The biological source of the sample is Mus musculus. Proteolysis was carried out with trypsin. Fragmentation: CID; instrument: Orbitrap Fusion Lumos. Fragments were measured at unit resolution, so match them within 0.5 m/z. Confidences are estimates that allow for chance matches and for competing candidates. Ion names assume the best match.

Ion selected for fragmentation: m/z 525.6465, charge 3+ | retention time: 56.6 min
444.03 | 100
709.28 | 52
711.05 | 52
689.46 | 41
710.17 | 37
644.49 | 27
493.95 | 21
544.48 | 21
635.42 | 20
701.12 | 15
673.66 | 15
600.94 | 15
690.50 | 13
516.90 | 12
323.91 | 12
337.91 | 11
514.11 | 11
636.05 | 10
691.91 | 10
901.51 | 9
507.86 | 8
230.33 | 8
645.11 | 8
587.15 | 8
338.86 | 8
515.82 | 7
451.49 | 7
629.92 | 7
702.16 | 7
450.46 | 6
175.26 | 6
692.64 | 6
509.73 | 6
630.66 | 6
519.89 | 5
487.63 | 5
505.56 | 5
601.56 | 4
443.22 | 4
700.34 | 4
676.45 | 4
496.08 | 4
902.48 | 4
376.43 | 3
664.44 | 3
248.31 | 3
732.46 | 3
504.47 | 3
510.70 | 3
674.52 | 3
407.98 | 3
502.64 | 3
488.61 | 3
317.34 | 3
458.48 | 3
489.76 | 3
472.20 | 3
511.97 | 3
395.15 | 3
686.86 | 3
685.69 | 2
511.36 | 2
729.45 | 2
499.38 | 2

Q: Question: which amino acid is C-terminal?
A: R (arginine).

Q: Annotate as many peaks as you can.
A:
175.26 y1
317.34 b1
337.91 b2^2
444.03 b4^2
451.49 y8^2
544.48 b6^2
600.94 b7^2
629.92 y9^2
635.42 b8-H2O^2
644.49 b8^2
689.46 y6
690.50 y6 iso1
691.91 b9-H2O^2
701.12 b9^2
901.51 y8
902.48 y8 iso1

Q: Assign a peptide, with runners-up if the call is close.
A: [TMT6plex]-SK[TMT6plex]PDSNLSIR [firm]

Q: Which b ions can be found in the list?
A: b1, b2, b4, b6, b7, b8 and b9.